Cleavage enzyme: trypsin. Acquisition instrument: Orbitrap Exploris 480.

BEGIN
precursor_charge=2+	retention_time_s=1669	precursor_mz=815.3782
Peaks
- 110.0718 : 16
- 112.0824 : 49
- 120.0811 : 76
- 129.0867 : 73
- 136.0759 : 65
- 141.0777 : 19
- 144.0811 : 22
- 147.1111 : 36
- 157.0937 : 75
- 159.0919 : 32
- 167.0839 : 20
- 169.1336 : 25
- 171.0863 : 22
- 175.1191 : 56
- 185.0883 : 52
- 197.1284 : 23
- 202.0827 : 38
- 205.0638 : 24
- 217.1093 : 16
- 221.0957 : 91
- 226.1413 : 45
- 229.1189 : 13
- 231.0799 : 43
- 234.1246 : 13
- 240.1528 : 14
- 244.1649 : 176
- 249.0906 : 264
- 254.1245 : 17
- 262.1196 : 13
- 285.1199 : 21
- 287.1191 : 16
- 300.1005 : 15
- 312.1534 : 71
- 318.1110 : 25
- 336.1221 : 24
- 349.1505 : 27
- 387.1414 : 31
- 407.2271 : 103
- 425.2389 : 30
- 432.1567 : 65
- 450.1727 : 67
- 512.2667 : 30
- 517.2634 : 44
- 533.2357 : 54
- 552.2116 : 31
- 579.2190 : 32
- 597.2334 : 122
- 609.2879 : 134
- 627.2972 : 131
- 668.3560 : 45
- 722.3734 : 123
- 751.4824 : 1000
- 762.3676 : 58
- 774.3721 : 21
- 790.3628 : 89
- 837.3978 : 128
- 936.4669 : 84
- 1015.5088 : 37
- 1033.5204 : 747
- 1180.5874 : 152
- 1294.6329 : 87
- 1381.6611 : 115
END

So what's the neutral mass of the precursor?
First m/z − 1.00728, then × 2: 1628.742 Da.

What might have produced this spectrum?
M[Oxidation]TSNFPVDLSDYPK
ID confidence: 99%

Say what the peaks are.
120.0811  immonium F
136.0759  immonium Y
147.1111  y1
169.1336  int(PV-28)
197.1284  int(PV)
202.0827  int(SN)
221.0957  a2
229.1189  int(DL)
231.0799  b2-18
234.1246  int(NF-28)
244.1649  y2
249.0906  b2
262.1196  int(NF)
312.1534  int(PVD)
318.1110  b3-18
336.1221  b3
349.1505  int(SNF)
407.2271  y3
425.2389  int(PVDL)
432.1567  b4-18
517.2634  y9^2
533.2357  b5-64
579.2190  b5-18
597.2334  b5
609.2879  y5
627.2972  int(PVDLSD)
722.3734  y6
837.3978  y7
936.4669  y8
1015.5088  y9-18
1033.5204  y9
1180.5874  y10
1294.6329  y11
1381.6611  y12

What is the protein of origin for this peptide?
Apolipoprotein B-100 (APOB, P04114), residues 1189 to 1202.

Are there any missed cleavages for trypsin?
Count: 0.

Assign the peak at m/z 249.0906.
It is b2 at m/z 249.0906: the first 2 residues (MT), charge 1+.

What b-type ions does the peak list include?
b2, b3 and b5.